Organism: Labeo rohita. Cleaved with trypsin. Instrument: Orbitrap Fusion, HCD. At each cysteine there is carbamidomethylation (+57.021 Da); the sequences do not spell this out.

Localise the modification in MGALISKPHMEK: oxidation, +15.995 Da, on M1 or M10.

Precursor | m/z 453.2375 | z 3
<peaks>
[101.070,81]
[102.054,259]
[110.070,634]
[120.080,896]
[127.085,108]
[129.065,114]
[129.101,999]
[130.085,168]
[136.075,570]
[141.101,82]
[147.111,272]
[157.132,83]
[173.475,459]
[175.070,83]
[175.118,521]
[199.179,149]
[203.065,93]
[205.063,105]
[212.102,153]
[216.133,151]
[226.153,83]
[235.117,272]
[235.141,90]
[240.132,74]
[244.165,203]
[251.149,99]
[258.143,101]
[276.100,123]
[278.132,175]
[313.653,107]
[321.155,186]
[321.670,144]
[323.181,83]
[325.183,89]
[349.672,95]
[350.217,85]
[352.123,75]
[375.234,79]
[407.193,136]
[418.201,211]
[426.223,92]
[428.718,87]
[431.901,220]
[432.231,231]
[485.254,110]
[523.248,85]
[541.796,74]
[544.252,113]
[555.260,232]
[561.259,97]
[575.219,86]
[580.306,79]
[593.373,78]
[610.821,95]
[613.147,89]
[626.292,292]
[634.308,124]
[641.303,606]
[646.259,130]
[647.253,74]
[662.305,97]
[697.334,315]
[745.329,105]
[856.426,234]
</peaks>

The residue carrying it is M1: M[+15.9949]GALISKPHMEK. The observation of y(5) 2+ at 321.155, y(5) at 641.303 and y(7) at 856.426 is consistent with M1 and inconsistent with M10.

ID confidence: almost certain, 99%
Fragment matches:
  147.111 y(1)
  407.193 y(3)
  544.252 y(4)
  641.303 y(5)
  321.155 y(5) 2+
  856.426 y(7)
  428.718 y(7) 2+
  485.254 y(8) 2+
  541.796 y(9) 2+
  205.063 b(2)
  276.100 b(3)
  129.101 y(1)-H2O
  130.085 y(1)-NH3
  258.143 y(2)-H2O
  212.102 b(3)-CH4SO
  325.183 b(4)-CH4SO
  431.901 precursor-CH4SO 3+
  102.054 imm E
  110.070 imm H
  432.231 precursor-CH4SO 3+ iso1